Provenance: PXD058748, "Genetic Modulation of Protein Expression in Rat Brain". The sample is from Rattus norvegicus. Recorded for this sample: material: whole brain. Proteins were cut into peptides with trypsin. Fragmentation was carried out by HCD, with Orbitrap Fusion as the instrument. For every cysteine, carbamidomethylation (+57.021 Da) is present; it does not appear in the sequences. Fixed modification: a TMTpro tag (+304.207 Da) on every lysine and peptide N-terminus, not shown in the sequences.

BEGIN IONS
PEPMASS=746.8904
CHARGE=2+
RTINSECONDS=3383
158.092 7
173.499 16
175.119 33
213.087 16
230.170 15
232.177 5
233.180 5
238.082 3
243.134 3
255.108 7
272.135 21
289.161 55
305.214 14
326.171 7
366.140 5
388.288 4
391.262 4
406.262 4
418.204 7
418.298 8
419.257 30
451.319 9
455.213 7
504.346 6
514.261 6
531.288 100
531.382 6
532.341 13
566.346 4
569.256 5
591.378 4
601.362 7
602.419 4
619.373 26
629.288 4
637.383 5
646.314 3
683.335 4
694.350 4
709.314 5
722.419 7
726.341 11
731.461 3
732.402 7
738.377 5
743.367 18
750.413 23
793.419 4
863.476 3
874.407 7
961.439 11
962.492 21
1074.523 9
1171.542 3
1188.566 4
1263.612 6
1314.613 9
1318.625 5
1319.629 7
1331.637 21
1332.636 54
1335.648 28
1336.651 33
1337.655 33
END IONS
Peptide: NLSMPDLENR, 0.99
Modified residues: only the fixed ones | Theoretical neutral mass: 1491.7676 Da | Precursor mass error: -0.9 ppm | Intensity explained: 60% | Neutral mass: 1491.766 Da
Explained peaks:
y1-NH3 158.092
y1 175.119
int(PD) 213.087
int(LE) 243.134
y2-NH3 272.135
y2 289.161
whole tag 305.214
int(PDL) 326.171
a1 391.262
y3 418.204
b1 419.257
int(PDLE) 455.213
a2 504.346
y4-NH3 514.261
y4 531.288
b2 532.341
int(PDLEN) 569.256
a3 591.378
b3-H2O 601.362
b3 619.373
y5-NH3 629.288
y5 646.314
a4 722.419
y6-NH3 726.341
b4-H2O 732.402
prec-NH3^2+ 738.377
y6 743.367
b4 750.413
y7 874.407
y8 961.439
b6 962.492
y9 1074.523